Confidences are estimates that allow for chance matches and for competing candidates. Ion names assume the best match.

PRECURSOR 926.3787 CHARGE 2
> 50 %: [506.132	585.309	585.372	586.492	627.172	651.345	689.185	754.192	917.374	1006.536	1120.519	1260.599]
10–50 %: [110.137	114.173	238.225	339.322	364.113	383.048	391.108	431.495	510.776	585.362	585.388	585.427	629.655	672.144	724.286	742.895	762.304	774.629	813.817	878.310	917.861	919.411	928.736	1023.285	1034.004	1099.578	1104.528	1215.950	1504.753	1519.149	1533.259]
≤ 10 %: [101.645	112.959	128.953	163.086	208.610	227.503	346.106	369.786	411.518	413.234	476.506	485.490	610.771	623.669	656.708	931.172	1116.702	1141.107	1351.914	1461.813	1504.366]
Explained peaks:
mz,ion
585.362,y5+
1099.578,y10+
391.108,b2+
506.132,b3+
917.374,prec-H2O++
917.861,prec-NH3++
Best candidate: Y(ph)FDSC(cam)NGDLDPEIVK - fairly confident, 90%
Calculated monoisotopic mass: 1850.7434 Da
Error: -0.3 ppm
Matched intensity: 16%
Cleavages seen: 4 of 14
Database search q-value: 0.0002
Measured neutral mass: 1850.743 Da
Order not shown by the fragments: Y1-F2, S4-C5, N6-D10, P11-K15

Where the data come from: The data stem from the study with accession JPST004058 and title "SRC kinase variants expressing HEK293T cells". Material from Homo sapiens was analysed. The sample: strain: HEK293T; material: cell lysate; extract: TiO2 phosphopeptide enrichment. Enzyme used for proteolysis: trypsin.